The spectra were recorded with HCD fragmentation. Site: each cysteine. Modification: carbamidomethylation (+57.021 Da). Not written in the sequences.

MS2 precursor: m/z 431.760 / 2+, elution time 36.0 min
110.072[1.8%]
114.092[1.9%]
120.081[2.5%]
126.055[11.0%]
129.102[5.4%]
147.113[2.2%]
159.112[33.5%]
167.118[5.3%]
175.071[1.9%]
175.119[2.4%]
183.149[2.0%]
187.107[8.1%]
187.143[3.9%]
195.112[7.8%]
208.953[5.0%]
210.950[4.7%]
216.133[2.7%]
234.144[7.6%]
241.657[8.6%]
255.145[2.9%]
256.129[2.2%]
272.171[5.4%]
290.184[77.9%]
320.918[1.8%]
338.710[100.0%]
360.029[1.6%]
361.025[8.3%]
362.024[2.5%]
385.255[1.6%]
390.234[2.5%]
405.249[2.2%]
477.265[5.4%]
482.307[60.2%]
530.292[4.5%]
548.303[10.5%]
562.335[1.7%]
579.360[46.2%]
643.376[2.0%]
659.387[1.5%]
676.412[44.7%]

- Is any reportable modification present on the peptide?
  The answer is no.

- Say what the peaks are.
  y1 +R at 175.119, y2 +P at 272.171, y3 +L at 385.255, y4 +P at 482.307, y4(2+) at 241.657, y5 +P at 579.360, y5(2+) at 290.184, y6 +P at 676.412, y6(2+) at 338.710, b2 +SV at 187.107, y2-17 at 255.145, y5-17 at 562.335, y6-17 at 659.387, a2 at 159.112, internal PP-28 at 167.118, internal PP at 195.112, internal PPPL at 405.249

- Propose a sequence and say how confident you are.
  SVPPPLPR (prob. 99%)